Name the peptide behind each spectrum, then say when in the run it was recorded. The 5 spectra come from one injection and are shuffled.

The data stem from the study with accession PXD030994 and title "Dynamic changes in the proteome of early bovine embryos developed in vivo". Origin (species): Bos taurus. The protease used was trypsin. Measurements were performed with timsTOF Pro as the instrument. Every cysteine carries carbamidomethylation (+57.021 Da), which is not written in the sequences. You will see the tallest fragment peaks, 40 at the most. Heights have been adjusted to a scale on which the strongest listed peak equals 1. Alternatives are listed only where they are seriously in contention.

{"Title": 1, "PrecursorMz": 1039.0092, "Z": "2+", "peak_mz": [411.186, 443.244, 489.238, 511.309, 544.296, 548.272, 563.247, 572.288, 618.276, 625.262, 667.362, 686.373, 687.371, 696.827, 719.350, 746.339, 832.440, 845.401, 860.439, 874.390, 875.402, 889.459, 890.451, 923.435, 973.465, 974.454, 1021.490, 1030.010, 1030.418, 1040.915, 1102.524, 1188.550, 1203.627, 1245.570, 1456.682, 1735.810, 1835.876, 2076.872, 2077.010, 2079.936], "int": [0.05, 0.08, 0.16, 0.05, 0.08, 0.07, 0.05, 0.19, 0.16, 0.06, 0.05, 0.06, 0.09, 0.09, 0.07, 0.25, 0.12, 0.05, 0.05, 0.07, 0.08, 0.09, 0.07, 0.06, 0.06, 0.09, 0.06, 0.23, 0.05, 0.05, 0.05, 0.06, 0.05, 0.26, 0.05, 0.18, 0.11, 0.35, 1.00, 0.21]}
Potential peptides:
1. ELVTELFGSQVQQEAQDR | 99%
Explained peaks:
* 2077.01 = precursor
* 1245.57 = y(11)
* 746.34 = y(6)
* 1030.01 = precursor-H2O^2
* 572.29 = b(5)
* 1735.81 = y(15)
* 618.28 = y(5)
* 489.24 = y(4)
* 832.44 = b(7)
* 889.46 = b(8)
* 696.83 = y(12)^2
* 443.24 = b(4)
* 544.30 = a(5)
* 874.39 = y(7)
* 973.47 = y(8)
* 1188.55 = y(10)
* 1203.63 = b(11)
* 667.36 = b(6)-H2O
Elution time: 73.2 minutes

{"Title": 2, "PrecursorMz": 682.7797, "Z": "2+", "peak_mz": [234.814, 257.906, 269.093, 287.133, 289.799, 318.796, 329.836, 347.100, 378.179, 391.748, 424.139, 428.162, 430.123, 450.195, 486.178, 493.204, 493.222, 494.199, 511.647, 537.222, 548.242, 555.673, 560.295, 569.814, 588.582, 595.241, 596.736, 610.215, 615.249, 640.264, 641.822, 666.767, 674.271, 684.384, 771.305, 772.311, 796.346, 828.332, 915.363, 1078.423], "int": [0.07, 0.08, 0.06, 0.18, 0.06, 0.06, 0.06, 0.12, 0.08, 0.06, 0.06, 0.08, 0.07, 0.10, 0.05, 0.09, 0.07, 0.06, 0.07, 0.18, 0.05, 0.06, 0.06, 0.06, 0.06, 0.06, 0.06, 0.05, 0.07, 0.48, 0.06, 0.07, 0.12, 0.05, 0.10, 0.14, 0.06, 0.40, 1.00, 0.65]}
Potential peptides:
1. TGQYSGMFDCAK | 99%
Explained peaks:
* 915.36 = y(8)
* 1078.42 = y(9)
* 640.26 = y(5)
* 828.33 = y(7)
* 287.13 = b(3)
* 537.22 = b(5)
* 674.27 = precursor-NH3^2
* 347.10 = internal DCA
* 450.20 = b(4)
* 771.31 = y(6)
* 493.20 = y(4)
* 378.18 = y(3)
Elution time: 33.9 minutes

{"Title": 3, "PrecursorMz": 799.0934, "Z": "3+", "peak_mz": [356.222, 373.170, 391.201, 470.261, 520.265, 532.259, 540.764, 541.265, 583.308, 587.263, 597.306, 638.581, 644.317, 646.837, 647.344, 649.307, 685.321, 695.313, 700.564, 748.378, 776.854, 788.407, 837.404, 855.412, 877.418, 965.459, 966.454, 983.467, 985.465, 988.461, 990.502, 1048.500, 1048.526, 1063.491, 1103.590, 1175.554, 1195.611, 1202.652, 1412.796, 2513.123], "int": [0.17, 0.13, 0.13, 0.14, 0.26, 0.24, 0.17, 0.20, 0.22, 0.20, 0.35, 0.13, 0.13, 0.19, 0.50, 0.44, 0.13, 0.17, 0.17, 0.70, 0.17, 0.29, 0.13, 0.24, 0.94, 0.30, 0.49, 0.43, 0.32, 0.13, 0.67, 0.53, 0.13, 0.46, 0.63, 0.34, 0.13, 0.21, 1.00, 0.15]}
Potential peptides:
1. QLIDSSPNQPLVILEVESGASAK | 99%
Explained peaks:
* 1412.80 = y(14)
* 877.42 = y(9)
* 748.38 = y(8)
* 990.50 = y(10)
* 1103.59 = y(11)
* 966.45 = b(9)-NH3
* 1063.49 = b(10)-NH3
* 649.31 = y(7)
* 983.47 = b(9)
* 965.46 = b(9)-H2O
* 520.27 = y(6)
* 855.41 = b(8)
* 1202.65 = y(12)
* 470.26 = b(4)
* 644.32 = b(6)
* 837.40 = b(8)-H2O
* 373.17 = internal VESG
Elution time: 83.6 minutes

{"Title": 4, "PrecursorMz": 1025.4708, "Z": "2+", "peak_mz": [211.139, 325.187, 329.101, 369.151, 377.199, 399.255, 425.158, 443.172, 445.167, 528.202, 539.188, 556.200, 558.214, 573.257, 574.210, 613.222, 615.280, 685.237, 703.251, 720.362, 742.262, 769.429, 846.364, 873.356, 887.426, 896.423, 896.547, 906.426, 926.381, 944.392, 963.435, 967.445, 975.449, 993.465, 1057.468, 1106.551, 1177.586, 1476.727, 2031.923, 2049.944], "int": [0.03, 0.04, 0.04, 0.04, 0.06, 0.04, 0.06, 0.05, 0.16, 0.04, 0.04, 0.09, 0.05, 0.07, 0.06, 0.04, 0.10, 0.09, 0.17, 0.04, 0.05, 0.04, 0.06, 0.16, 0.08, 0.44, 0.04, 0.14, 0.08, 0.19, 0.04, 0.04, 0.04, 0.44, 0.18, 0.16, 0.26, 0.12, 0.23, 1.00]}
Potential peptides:
1. EEPSMEGLALSADTEITEK | 99%
Explained peaks:
* 896.42 = y(17)^2
* 993.47 = y(9)
* 1177.59 = y(11)
* 944.39 = b(9)
* 1057.47 = b(10)
* 703.25 = b(6)
* 873.36 = b(8)
* 1106.55 = y(10)
* 445.17 = internal EPSM
* 906.43 = y(8)
* 1476.73 = y(14)
* 556.20 = b(5)-H2O
* 685.24 = b(6)-H2O
* 887.43 = y(17)-H2O^2
* 926.38 = b(9)-H2O
* 574.21 = b(5)
* 425.16 = b(4)-H2O
* 377.20 = y(3)
* 742.26 = b(7)-H2O
* 443.17 = b(4)
* 720.36 = y(6)
* 975.45 = y(9)-H2O
Elution time: 72.2 minutes

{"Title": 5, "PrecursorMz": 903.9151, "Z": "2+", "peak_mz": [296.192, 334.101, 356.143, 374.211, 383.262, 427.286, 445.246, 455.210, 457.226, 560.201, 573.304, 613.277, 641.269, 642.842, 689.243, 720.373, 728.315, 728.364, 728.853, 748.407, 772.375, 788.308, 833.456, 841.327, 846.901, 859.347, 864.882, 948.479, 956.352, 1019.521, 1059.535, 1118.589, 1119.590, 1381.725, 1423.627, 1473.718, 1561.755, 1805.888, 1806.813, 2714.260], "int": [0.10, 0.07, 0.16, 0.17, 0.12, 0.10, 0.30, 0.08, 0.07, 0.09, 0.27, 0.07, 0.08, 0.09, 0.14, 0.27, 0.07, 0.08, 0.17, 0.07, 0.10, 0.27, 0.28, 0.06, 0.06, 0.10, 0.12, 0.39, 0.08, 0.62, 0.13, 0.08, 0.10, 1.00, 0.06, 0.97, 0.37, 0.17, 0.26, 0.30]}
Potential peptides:
1. DMSPEEVADLFQAAQR | 99%
Explained peaks:
* 1473.72 = y(13)
* 1019.52 = y(9)
* 948.48 = y(8)
* 445.25 = y(4)
* 833.46 = y(7)
* 573.30 = y(5)
* 788.31 = b(7)
* 720.37 = y(6)
* 1806.81 = precursor
* 374.21 = y(3)
* 728.85 = y(13)-NH3^2
* 356.14 = internal PEE
* 689.24 = b(6)
* 859.35 = b(8)
* 1119.59 = y(10) M+1
* 772.38 = y(14)-NH3^2
* 560.20 = b(5)
* 1118.59 = y(10)
* 728.36 = y(13)-H2O^2
* 956.35 = b(9)-H2O
* 641.27 = internal PEEVAD
* 455.21 = internal PEEV
* 334.10 = b(3)
* 841.33 = b(8)-H2O
Elution time: 84.3 minutes